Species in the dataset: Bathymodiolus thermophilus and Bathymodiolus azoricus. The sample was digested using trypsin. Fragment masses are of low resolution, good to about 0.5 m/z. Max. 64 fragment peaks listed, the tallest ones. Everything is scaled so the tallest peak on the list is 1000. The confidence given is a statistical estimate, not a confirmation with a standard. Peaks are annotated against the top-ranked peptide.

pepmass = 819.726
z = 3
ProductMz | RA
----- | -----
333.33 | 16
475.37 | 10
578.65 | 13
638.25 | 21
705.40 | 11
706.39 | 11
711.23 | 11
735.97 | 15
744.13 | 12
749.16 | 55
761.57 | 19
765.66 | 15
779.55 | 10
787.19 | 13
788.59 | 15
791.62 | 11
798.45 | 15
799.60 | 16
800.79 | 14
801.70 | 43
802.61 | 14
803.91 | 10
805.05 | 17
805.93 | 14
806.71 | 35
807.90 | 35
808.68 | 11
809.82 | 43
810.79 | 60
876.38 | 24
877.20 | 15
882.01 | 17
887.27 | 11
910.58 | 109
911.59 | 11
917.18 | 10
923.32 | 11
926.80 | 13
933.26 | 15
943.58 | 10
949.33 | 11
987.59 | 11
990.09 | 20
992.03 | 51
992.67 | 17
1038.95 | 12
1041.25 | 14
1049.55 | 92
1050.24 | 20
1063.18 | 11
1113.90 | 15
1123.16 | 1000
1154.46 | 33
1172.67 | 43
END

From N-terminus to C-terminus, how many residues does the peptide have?
A total of 21 residues.

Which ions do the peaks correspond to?
638.25 -> b5 | 910.58 -> y16++ | 992.03 -> y17++ | 1049.55 -> y18++ | 1123.16 -> y19++ | 1172.67 -> y20++

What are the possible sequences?
IVFDYGEYDLSNPEAPAKDWK
Confidence in the match: 99%

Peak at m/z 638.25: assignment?
At m/z 638.25 the ion is b5, which denotes the first 5 residues (IVFDY), charge 1+.

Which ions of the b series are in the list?
b5.